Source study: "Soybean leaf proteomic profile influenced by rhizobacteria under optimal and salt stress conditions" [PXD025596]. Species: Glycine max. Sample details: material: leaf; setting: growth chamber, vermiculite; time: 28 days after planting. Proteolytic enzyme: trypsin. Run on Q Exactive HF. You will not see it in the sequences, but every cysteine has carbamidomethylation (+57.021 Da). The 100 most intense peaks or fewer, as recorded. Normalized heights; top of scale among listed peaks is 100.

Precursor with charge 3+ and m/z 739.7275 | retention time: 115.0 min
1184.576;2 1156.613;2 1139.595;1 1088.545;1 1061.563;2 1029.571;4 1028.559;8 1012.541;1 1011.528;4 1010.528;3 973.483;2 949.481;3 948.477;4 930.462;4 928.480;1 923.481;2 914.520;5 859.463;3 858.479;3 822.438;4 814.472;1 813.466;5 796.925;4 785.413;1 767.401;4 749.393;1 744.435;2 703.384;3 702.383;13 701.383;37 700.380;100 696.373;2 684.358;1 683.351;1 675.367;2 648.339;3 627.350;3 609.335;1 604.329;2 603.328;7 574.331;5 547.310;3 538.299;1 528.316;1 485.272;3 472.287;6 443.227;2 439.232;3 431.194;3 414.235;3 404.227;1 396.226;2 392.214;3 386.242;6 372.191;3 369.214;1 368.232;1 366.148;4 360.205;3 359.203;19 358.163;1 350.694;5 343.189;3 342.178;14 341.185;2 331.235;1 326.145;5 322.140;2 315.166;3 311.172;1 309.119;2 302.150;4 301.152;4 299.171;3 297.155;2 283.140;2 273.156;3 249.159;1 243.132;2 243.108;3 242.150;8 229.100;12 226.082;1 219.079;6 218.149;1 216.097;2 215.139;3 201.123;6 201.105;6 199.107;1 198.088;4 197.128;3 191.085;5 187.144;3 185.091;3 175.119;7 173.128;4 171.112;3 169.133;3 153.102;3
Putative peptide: LGSGVAAASAYLQNTIPMIPSR, 0.99
Mass error: -0.8 ppm | Matched intensity: 74% | Backbone bonds with an ion: 16 of 21 | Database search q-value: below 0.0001 | Observed mass: 2216.161 Da
Interpreted peaks: 153.102 [b2-H2O]; 171.112 [b2]; 175.119 [y1]; 185.091 [internal PS]; 187.144 [internal TI-CO]; 197.128 [internal TI-H2O]; 198.088 [internal NT-H2O]; 201.105 [internal PM-CO]; 215.139 [internal TI]; 216.097 [internal NT]; 229.100 [internal PM]; 242.150 [internal LQ]; 243.108 [internal QN]; 297.155 [b4-H2O]; 299.171 [internal GVAA]; 301.152 [internal GSGV]; 315.166 [b4]; 322.140 [internal SAY]; 342.178 [y3-NH3]; 350.694 [y6²⁺]; 359.203 [y3]; 360.205 [y3+i]; 386.242 [a5]; 396.226 [b5-H2O]; 414.235 [b5]; 472.287 [y4]; 485.272 [b6]; 538.299 [b7-H2O]; 603.328 [y5]; 604.329 [y5+i]; 609.335 [b8-H2O]; 627.350 [b8]; 683.351 [y6-NH3]; 696.373 [b9-H2O]; 700.380 [y6]; 701.383 [y6+i]; 702.383 [y6+2i]; 703.384 [y6+3i]; 767.401 [b10-H2O]; 785.413 [b10]; 813.466 [y7]; 814.472 [y7+i]; 822.438 [y15-H2O²⁺]; 914.520 [y8]; 930.462 [b11-H2O]; 948.477 [b11]; 949.481 [b11+i]; 1011.528 [y9-NH3]; 1012.541 [y9-NH3+i]; 1028.559 [y9]; 1061.563 [b12]; 1139.595 [y10-NH3]; 1156.613 [y10]
Probably co-isolated: LKDFLATIESSSTFQSEIAK (3+, m/z 739.05): 218.149 [y2]; 331.235 [y3]; 547.310 [y5]; 675.367 [y6]; 923.481 [y8]; 1184.576 [y11]